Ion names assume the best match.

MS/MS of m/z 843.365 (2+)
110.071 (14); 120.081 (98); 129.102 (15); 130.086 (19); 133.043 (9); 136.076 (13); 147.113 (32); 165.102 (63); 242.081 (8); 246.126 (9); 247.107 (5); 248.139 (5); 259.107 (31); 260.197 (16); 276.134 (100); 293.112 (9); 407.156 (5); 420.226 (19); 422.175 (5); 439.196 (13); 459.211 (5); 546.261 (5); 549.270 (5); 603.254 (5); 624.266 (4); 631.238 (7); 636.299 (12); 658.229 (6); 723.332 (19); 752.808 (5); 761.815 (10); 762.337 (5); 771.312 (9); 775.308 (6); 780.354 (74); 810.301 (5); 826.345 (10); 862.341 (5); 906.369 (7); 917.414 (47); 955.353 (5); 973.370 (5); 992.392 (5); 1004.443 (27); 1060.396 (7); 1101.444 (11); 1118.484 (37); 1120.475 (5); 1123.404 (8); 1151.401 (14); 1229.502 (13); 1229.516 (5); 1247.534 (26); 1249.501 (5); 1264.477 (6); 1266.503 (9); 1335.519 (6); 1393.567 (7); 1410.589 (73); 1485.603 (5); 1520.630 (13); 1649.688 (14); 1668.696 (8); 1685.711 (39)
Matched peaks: 110.071 -> imm(H), 120.081 -> imm(F), 129.102 -> y1-H2O, 130.086 -> y1-NH3, 133.043 -> imm(C(cam)), 136.076 -> imm(Y), 147.113 -> y1, 248.139 -> a2, 259.107 -> b2-NH3, 260.197 -> y2, 276.134 -> b2, 293.112 -> internal YE, 407.156 -> internal YEN, 420.226 -> y3, 422.175 -> b3-NH3, 439.196 -> b3, 459.211 -> y8++, 549.270 -> y4, 624.266 -> y11++, 636.299 -> y5, 723.332 -> y6, 762.337 -> y7-H2O, 780.354 -> y7, 906.369 -> b7, 917.414 -> y8, 1004.443 -> y9, 1118.484 -> y10, 1229.516 -> y11-H2O, 1247.534 -> y11, 1266.503 -> b11, 1393.567 -> y12-NH3, 1410.589 -> y12, 1520.630 -> y13-H2O, 1685.711 -> parent
Interpretation: FQYENSHGSSEC(+57.02)IK, 0.99
Chemical formula: C71H104N20O26S
Theoretical neutral mass: 1684.7151 Da
Cleavages seen: 12 of 13
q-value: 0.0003
Observed mass: 1684.715 Da
Stretches of unproven order: F1-Q2

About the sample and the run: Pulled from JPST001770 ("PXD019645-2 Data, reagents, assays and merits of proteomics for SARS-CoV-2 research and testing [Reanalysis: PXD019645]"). Peptides were generated by digestion with trypsin. Run on Orbitrap Fusion Lumos.